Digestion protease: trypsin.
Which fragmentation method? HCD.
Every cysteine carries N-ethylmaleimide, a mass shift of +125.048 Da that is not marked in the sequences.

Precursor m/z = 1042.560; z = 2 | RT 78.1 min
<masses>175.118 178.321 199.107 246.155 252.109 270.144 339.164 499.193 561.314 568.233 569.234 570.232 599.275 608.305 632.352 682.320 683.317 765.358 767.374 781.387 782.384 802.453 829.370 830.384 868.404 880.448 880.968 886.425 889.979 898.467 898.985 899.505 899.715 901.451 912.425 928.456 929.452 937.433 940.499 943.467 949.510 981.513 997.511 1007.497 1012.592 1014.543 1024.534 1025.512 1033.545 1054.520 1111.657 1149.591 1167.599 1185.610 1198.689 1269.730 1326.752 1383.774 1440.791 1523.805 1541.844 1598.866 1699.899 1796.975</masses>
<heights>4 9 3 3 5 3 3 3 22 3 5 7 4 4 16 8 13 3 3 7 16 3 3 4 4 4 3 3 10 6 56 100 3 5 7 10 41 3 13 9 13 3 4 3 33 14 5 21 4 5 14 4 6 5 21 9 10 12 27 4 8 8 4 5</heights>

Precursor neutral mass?
2083.105 Da, from (m/z − 1.00728) × 2.

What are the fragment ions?
175.118: y1 +R; 246.155: y2 +A; 561.314: y5 +PFA; 632.352: y6 +A; 802.453: y8 +GL; 899.505: y9 +P; 1012.592: y10 +L; 1111.657: y11 +V; 1198.689: y12 +S; 1269.730: y13 +A; 1326.752: y14 +G; 1383.774: y15 +G; 1440.791: y16 +G; 1541.844: y17 +T; 1598.866: y18 +G; 1699.899: y19 +T; 1796.975: y20 +P; 898.985: y20++; 949.510: y21++ +T; 886.425: b11; 1185.610: b14 +SVL; 1523.805: b18; 889.979: y20-H2O++; 940.499: y21-H2O++; 270.144: b3-H2O; 868.404: b11-H2O; 1054.520: b13-H2O; 1167.599: b14-H2O; 1033.545: precursor-H2O++; 199.107: int(TP)

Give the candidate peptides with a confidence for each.
VSTPTGTGGGASVLPGLAPFAAR
Reliability: 0.99
Runners-up: none

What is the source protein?
Cytochrome b-c1 complex subunit 2, mitochondrial (FGENESH: predicted gene_17.68, A0A0K3CP13, Rhodotorula toruloides), residues 492 to 514; it is shared, with other genes numbering 1.

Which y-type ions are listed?
y1, y2, y5, y6, y8, y9, y10, y11, y12, y13, y14, y15, y16, y17, y18, y19, y20 and y21.

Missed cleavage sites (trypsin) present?
No missed cleavages.